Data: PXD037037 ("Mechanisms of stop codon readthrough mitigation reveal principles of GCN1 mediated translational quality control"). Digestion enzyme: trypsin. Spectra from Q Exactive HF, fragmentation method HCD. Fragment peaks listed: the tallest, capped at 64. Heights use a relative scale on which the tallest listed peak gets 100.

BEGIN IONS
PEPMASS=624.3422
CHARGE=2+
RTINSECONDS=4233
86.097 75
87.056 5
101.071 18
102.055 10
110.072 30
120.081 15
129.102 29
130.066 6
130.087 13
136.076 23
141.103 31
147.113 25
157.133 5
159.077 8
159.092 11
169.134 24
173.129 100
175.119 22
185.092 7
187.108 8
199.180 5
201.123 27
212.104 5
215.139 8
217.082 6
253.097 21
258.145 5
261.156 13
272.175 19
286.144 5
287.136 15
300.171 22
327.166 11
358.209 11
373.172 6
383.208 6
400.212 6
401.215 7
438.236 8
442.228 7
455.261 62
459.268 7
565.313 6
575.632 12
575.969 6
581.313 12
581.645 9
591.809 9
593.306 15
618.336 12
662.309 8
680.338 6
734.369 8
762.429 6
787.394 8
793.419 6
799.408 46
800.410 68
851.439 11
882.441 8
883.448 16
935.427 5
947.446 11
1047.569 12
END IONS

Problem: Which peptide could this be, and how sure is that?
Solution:
* SIGDIGHLPPNK | 0.99

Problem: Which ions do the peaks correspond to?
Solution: 86.097 -> Imm-L/I | 87.056 -> Imm-N | 110.072 -> Imm-H | 129.102 -> y1-H2O | 130.087 -> y1-NH3 | 147.113 -> y1 | 173.129 -> a2 | 201.123 -> b2 | 258.145 -> b3 | 261.156 -> y2 | 358.209 -> y3 | 373.172 -> b4 | 438.236 -> y4-NH3 | 455.261 -> y4 | 680.338 -> b7 | 762.429 -> y7 | 793.419 -> b8